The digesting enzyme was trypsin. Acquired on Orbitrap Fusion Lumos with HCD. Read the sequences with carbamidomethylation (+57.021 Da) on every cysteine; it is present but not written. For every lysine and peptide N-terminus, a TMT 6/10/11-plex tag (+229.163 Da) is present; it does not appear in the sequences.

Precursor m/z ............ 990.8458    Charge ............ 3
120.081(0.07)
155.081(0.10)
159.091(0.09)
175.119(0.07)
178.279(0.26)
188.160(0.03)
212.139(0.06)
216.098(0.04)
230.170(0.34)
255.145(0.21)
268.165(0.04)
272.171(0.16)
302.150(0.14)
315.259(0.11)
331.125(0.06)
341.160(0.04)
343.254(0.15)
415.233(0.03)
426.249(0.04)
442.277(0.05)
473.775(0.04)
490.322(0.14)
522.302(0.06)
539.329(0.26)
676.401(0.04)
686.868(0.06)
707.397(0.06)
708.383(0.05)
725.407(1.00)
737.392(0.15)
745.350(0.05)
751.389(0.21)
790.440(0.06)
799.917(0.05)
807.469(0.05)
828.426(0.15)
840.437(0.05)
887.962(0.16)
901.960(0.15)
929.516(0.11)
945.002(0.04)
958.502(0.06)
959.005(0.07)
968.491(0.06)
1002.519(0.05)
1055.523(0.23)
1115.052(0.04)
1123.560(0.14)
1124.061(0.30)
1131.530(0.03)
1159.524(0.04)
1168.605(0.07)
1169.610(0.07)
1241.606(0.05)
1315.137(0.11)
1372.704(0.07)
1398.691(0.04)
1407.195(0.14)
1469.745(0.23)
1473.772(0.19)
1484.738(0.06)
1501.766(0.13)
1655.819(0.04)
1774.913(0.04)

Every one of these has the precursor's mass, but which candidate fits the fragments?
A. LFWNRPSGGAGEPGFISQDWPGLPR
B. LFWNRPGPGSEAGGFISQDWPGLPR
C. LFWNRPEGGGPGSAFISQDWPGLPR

Option A: LFWNRPSGGAGEPGFISQDWPGLPR.

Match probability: 0.99
Peak annotations: 120.08 is immonium F; 155.08 is PG internal; 159.09 is immonium W; 175.12 is y1+; 216.10 is SQ internal; 230.17 is intact tag; 255.15 is y2-NH3+; 268.17 is PGL internal; 272.17 is y2+; 302.15 is PGF internal; 315.26 is a1+; 331.13 is SQD internal; 341.16 is WPG internal; 343.25 is b1+; 415.23 is PGFI internal; 442.28 is y4+; 473.78 is b5++; 490.32 is b2+; 522.30 is b6++; 539.33 is y5+; 676.40 is b3+; 686.87 is b11++; 708.38 is y6-NH3+; 725.41 is y6+; 751.39 is b12++; 790.44 is b4+; 799.92 is b13++; 828.43 is b14++; 840.44 is y7+; 901.96 is b15++; 929.52 is b5-NH3+; 958.50 is b16++; 959.01 is b16++ iso1; 968.49 is y8+; 1055.52 is y9+; 1115.05 is b19-NH3++; 1123.56 is b19++; 1124.06 is b19++ iso1; 1168.61 is y10+; 1169.61 is y10+ iso1; 1372.70 is y12+; 1469.75 is y13+; 1473.77 is a12+; 1484.74 is b12-NH3+; 1501.77 is b12+